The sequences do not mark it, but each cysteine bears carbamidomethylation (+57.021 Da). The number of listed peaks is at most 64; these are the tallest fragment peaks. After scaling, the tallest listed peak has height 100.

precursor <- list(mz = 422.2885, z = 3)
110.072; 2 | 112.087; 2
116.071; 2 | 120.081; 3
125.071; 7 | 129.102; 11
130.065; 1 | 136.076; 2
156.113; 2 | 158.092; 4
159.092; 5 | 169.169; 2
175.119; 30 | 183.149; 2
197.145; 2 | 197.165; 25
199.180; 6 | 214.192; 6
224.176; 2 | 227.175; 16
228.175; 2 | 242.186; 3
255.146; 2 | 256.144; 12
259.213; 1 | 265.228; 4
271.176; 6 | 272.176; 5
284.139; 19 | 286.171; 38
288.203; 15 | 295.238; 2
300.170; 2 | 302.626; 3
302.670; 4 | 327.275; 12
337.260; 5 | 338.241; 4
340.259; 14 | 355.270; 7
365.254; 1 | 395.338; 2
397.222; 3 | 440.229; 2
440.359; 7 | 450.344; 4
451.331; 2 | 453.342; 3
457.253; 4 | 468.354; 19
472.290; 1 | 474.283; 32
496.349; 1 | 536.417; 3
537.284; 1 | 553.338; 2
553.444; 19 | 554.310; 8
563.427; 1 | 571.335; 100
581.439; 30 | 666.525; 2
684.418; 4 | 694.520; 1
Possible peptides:
* KILLLLPWLR (confidence 0.99)
Modifications: none
Molecular formula: C64H109N15O11
Matched intensity: 83%
Bond coverage: 8 of 9
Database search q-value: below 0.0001
Neutral mass: 1263.844 Da
Peak annotations:
175.119,y1+
288.203,y2+
474.283,y3+
571.335,y4+
286.171,y4++
684.418,y5+
242.186,b2+
355.270,b3+
468.354,b4+
581.439,b5+
694.520,b6+
158.092,y1-NH3+
271.176,y2-NH3+
457.253,y3-NH3+
554.310,y4-NH3+
224.176,b2-H2O+
337.260,b3-H2O+
338.241,b3-NH3+
450.344,b4-H2O+
451.331,b4-NH3+
563.427,b5-H2O+
214.192,a2+
327.275,a3+
440.359,a4+
553.444,a5+
666.525,a6+
199.180,internal-IL-CO
227.175,internal-IL
256.144,internal-PW-CO
272.176,internal-WL-CO
284.139,internal-PW
300.170,internal-WL
340.259,internal-ILL
397.222,internal-LPW
453.342,internal-ILLL
112.087,imm R-NH3
159.092,imm W

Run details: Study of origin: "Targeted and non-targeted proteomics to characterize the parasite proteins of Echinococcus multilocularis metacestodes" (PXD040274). Origin (species): Echinococcus multilocularis. Vesicle tissue lysed in 8 M urea, reduced, alkylated, short SDS-PAGE, lane cut into five slices, in-gel trypsin digestion; nanoLC C18 40-min gradient on Q Exactive, data-dependent top-10 label-free acquisition. Protease: trypsin. For these spectra the fragmentation method was HCD.